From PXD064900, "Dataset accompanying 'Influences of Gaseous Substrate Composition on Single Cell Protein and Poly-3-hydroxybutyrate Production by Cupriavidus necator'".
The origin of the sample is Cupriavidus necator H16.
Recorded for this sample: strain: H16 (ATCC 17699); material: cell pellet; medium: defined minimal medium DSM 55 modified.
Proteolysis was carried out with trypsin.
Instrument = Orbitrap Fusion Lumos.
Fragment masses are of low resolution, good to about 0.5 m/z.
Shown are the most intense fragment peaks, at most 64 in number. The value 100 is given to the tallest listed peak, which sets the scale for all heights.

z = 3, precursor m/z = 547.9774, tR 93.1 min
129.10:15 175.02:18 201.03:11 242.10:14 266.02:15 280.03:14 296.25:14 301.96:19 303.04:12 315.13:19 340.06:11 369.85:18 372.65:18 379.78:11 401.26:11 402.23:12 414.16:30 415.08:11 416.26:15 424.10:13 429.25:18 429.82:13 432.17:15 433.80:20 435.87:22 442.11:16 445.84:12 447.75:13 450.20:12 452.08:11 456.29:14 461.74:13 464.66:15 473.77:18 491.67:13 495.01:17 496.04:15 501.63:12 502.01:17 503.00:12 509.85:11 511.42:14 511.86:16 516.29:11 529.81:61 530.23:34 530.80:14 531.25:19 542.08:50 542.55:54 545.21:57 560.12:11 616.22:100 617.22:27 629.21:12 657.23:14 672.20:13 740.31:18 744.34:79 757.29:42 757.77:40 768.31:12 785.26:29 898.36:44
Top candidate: KGEDIELLKAELQR
Confidence in the match: near certain
Molecular formula: C71H124N20O24 | Bonds covered: 9 of 13 | Protein's organism: Cupriavidus necator
Ions assigned: 175.02 y_1, 315.13 b_3, 372.65 y_6 2+, 416.26 y_3, 429.25 y_7 2+, 450.20 b_8 2+, 542.08 precursor-H2O 3+, 545.21 y_4, 616.22 y_5, 617.22 y_5 M+1, 672.20 b_6, 744.34 y_6, 757.29 y_13 2+, 785.26 b_7, 898.36 b_8